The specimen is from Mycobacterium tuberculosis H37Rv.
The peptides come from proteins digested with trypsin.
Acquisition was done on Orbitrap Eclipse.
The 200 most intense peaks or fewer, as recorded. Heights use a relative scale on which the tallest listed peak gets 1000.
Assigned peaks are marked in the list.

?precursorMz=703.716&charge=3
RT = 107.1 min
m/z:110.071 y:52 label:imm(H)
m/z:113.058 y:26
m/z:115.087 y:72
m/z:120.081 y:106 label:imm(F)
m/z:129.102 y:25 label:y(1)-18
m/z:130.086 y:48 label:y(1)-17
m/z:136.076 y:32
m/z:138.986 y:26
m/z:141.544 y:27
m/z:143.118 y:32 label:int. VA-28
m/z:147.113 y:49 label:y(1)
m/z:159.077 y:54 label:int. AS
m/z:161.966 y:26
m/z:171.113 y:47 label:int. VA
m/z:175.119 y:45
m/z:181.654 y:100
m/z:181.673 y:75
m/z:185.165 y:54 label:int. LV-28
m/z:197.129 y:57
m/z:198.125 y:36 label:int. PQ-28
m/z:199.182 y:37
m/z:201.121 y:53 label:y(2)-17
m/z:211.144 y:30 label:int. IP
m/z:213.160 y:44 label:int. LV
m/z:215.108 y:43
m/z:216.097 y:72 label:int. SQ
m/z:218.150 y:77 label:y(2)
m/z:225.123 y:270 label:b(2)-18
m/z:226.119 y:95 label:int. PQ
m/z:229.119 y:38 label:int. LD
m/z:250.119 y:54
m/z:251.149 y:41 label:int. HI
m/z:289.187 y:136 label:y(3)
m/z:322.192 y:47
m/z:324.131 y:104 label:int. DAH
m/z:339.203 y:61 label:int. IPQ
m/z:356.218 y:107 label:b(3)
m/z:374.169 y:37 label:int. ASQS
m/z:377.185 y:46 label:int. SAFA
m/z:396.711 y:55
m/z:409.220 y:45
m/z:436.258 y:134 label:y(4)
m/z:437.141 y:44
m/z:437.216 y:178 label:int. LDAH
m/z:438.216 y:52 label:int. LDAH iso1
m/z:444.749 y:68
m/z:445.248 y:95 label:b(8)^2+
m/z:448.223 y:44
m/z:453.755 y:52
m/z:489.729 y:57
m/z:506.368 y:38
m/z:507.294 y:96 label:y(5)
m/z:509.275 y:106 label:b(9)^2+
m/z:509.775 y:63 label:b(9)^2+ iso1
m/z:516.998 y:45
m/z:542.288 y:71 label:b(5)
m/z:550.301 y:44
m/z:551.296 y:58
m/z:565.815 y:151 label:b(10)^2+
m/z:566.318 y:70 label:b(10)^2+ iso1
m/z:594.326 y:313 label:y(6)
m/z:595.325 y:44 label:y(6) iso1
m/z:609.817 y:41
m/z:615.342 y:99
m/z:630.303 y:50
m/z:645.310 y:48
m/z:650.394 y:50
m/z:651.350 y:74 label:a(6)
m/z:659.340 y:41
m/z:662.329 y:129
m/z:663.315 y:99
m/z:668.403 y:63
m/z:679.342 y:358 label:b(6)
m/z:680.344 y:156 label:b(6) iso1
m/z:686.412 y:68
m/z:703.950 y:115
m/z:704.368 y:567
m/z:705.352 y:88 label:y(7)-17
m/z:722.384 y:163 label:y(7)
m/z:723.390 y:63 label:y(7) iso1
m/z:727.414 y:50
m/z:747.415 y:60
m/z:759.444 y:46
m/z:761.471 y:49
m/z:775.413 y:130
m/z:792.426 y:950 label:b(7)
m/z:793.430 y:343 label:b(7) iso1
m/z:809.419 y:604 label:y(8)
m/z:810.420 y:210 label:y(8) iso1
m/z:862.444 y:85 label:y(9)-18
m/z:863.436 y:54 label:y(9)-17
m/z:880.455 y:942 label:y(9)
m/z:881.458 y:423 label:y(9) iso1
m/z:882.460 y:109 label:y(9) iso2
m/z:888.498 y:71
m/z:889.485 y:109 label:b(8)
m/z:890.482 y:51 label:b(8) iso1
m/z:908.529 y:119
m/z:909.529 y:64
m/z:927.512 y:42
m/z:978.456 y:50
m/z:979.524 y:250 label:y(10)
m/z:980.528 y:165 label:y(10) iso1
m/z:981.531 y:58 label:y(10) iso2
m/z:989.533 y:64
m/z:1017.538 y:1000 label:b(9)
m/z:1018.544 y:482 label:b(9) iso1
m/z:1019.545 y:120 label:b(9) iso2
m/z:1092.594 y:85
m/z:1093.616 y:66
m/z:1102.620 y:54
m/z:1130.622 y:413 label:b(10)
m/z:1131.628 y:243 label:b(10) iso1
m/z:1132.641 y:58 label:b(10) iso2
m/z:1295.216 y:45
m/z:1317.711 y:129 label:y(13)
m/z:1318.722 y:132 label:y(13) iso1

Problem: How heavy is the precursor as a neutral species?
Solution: 2108.126 Da, calculated as (m/z − 1.00728) × 3.

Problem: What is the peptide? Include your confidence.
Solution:
  (ac)-SLLDAHIPQLVASQSAFAAK (high, 99%)